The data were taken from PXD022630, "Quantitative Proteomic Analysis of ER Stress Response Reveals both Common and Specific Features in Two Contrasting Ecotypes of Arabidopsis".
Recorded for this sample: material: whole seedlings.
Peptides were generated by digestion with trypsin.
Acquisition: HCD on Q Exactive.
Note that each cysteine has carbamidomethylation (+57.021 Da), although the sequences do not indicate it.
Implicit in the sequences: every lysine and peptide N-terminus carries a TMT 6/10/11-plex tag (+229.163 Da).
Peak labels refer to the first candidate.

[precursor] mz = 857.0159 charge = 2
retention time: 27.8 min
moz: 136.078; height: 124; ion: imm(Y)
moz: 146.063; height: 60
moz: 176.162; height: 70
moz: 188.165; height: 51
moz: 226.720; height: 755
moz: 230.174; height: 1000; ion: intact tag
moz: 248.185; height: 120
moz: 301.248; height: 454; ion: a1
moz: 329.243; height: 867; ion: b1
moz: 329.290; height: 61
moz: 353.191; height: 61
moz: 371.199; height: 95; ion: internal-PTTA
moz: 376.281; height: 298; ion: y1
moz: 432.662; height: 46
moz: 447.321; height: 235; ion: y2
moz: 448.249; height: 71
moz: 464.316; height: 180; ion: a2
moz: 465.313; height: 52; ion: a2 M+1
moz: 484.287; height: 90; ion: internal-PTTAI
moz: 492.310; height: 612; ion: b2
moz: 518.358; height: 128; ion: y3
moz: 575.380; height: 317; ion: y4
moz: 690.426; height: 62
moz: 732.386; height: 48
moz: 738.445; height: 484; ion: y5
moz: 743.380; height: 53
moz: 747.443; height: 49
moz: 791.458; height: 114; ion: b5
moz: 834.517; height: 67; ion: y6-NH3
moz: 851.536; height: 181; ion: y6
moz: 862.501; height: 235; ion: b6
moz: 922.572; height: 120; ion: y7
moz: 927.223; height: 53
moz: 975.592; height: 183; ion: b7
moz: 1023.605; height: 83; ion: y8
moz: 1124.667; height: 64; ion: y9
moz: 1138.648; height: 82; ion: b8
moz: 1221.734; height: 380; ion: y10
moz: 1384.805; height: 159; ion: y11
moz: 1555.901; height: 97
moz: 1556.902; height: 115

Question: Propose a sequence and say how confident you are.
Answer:
1) VYPTTAIYGAAK, high, 99%

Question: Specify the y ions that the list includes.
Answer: y1, y2, y3, y4, y5, y6, y7, y8, y9, y10 and y11.

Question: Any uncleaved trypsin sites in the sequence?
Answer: None were missed.